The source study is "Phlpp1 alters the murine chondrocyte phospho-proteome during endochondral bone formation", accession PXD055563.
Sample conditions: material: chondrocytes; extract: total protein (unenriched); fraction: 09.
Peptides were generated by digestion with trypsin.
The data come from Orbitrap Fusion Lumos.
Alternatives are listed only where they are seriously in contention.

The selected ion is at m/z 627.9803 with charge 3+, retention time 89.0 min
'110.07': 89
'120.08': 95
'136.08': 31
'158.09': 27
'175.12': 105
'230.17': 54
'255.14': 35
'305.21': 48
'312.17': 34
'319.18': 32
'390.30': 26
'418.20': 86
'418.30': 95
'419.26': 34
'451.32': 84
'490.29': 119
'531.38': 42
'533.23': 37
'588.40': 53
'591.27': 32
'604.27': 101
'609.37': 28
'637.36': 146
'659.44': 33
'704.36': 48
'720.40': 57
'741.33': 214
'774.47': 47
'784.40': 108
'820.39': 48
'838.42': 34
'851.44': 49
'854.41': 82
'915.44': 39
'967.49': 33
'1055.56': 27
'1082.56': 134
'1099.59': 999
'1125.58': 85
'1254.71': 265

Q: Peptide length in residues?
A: Length: 13 residues.

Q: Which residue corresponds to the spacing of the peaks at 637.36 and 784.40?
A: Subtraction gives 147.04, which matches the residue mass of methionine (M) with oxidation (147.04).

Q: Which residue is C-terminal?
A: R, arginine.

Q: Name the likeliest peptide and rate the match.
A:
  [+304.2071]-NAFM[+15.9949]MLIHADQDR, 0.95

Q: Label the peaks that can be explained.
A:
m/z 110.07: H immonium
m/z 120.08: F immonium
m/z 158.09: y1-NH3
m/z 175.12: y1
m/z 305.21: whole tag
m/z 418.20: y3
m/z 419.26: b1
m/z 490.29: b2
m/z 533.23: y4
m/z 604.27: y5
m/z 609.37: a3
m/z 637.36: b3
m/z 720.40: b4-CH4SO
m/z 741.33: y6
m/z 784.40: b4
m/z 851.44: b5-CH4SO
m/z 854.41: y7
m/z 915.44: b5
m/z 967.49: y8
Looks chimeric with: [+304.2071]-ILGADTSVDLEETGR/3 at m/z 627.34, with b2 531.38, b3 588.40, y5 591.27, b4 659.44, y6 704.36, b5 774.47